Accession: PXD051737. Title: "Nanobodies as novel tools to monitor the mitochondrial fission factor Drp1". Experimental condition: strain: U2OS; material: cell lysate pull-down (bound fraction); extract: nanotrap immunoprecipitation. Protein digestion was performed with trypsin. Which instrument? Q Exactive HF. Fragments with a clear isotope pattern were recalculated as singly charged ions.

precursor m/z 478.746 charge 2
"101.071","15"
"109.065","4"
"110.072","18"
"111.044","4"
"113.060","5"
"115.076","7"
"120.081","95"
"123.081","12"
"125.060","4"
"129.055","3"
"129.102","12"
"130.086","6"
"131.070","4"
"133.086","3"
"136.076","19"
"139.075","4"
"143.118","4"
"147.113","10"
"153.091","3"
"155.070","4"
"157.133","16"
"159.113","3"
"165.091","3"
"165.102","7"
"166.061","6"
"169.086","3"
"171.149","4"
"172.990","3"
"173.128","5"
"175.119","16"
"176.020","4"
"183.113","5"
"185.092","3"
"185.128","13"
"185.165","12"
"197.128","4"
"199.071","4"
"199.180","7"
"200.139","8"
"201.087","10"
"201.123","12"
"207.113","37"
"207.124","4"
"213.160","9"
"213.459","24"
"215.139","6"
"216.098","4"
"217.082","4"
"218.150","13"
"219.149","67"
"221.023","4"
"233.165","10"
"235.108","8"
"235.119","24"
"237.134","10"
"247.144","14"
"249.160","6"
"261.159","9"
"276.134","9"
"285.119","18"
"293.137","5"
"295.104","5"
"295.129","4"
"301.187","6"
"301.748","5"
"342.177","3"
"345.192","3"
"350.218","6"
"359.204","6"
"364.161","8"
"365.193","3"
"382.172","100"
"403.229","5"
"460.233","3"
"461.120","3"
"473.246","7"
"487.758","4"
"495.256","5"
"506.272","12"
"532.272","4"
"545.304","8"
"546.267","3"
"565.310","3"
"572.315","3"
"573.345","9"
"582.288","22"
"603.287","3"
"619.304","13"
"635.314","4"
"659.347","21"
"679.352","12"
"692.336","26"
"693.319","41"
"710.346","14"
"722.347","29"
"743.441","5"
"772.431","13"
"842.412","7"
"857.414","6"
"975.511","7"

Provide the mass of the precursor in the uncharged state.
The neutral mass is 955.477 Da, from (m/z − 1.00728) × 2.

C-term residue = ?
Glutamate, symbol E.

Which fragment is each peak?
285.119: y2
382.172: y3
495.256: y4
582.288: y5
710.346: y6
857.414: y7
247.144: b2
364.161: y3-H2O
692.336: y6-H2O
693.319: y6-NH3
219.149: a2
101.071: imm(Q)
110.072: imm(H)
120.081: imm(F)

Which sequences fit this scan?
1) VFQSLPHE - almost certain

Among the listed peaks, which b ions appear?
b2.

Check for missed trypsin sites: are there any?
None were missed.

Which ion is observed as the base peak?
That peak, m/z 382.172, is y3: the last 3 residues (PHE), charge 1+.